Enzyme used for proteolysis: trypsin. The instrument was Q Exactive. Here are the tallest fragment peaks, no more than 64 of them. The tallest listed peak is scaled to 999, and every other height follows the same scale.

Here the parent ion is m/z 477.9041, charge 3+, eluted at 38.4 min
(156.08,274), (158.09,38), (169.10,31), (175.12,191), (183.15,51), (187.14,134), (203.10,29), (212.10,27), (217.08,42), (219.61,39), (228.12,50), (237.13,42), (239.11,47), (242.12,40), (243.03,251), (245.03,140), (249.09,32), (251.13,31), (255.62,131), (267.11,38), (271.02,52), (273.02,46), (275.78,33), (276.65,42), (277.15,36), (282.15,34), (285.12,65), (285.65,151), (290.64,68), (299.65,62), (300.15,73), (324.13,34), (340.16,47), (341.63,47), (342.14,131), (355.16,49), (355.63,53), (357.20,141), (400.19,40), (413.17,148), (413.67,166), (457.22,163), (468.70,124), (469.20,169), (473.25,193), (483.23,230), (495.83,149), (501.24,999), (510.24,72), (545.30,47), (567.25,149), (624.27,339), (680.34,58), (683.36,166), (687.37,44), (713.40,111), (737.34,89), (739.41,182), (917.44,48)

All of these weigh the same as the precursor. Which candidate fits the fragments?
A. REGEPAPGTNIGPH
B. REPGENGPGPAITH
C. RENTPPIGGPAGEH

Candidate C. Matched fragment ions of the b and y series: 1 for A, 1 for B and 11 for C.

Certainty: very strong
Fragment annotation: 156.08 = y1, 285.12 = y2, 342.14 = y3, 510.24 = y5, 255.62 = y5++, 567.25 = y6, 624.27 = y7, 400.19 = b3, 501.24 = b4, 251.13 = b4++, 299.65 = b5++, 267.11 = y2-H2O, 324.13 = y3-H2O, 483.23 = b4-H2O, 242.12 = b4-H2O++, 290.64 = b5-H2O++, 473.25 = a4, 169.10 = int(PA), 212.10 = int(GGP), 355.16 = int(PAGE)